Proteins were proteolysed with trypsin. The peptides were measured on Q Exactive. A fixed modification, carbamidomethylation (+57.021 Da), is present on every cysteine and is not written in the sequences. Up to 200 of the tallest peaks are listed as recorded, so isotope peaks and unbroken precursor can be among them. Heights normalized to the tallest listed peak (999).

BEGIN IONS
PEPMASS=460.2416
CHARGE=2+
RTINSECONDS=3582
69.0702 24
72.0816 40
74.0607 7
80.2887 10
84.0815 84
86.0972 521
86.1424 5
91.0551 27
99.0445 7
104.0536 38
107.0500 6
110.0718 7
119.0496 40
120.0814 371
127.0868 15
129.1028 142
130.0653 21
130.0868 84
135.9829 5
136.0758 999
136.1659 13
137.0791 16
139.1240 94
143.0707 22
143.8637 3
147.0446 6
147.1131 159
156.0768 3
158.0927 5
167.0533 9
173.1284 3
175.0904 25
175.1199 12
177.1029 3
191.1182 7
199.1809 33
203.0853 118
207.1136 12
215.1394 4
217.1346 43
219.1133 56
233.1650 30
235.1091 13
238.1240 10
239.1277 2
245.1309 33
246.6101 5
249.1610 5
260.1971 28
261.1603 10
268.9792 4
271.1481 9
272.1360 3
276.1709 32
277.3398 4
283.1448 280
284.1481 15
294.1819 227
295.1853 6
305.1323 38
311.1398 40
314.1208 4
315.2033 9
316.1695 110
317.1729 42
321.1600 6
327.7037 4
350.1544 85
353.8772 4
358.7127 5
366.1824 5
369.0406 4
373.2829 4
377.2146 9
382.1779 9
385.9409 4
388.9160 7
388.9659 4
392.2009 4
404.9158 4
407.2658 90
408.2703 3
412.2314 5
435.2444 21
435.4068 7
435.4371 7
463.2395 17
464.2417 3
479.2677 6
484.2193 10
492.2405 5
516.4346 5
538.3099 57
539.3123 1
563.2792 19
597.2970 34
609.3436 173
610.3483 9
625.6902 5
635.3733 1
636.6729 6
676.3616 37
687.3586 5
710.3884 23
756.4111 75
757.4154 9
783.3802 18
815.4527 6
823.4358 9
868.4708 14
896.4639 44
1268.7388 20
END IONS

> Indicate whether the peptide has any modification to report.
No reportable modification.

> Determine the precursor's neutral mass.
M = (m/z − 1.00728) × 2 = 918.469 Da.

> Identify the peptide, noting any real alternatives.
YFAMLFK
Est. probability: 99%
Other contenders: none

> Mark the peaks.
84.0815	imm(K-NH3)
86.0972	imm(L/I)
104.0536	imm(M)
120.0814	imm(F)
129.1028	y1-H2O
130.0868	y1-NH3
136.0758	imm(Y)
137.0791	imm(Y) M+1
147.1131	y1
175.0904	int(AM-CO)
191.1182	int(FA-CO)
203.0853	int(AM)
219.1133	int(FA)
233.1650	int(LF-CO)
245.1309	int(ML)
261.1603	int(LF)
276.1709	y2-H2O
283.1448	a2
284.1481	a2 M+1
294.1819	y2
295.1853	y2 M+1
311.1398	b2
316.1695	int(AML)
317.1729	int(AML) M+1
350.1544	int(FAM)
382.1779	b3
392.2009	int(MLF)
407.2658	y3
408.2703	y3 M+1
463.2395	int(FAML)
464.2417	int(FAML) M+1
538.3099	y4
539.3123	y4 M+1
609.3436	y5
610.3483	y5 M+1
756.4111	y6
757.4154	y6 M+1

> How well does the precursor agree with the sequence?
The m/z calculates to 460.2409, so the error is +1.4 ppm.

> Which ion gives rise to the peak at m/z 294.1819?
At m/z 294.1819 the ion is y2, which denotes the last 2 residues (FK), charge 1+.

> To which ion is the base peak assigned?
Assignment for m/z 136.0758: imm(Y), i.e. the immonium ion of tyrosine.

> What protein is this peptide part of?
Uncharacterized protein (FUT82_16350, A0AAE6IXL0, Treponema phagedenis), residues 169 to 175 (not unique: other genes encoding it, 1).